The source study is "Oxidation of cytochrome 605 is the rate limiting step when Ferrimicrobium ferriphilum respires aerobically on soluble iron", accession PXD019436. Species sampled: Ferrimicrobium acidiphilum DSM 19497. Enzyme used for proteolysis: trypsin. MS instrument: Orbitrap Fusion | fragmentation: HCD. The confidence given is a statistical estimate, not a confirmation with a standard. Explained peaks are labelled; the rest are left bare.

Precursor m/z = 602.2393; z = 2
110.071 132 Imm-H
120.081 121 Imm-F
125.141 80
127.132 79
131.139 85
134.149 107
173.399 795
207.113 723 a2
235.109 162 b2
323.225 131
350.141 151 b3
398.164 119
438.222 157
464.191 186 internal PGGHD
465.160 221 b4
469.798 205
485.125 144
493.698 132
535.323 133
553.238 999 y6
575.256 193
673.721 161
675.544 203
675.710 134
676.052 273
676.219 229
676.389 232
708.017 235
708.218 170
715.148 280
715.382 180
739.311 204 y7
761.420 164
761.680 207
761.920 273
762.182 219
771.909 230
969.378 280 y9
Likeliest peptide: SFDDWPGGHDA
Reliability: fair
Neutral mass: 1202.464 Da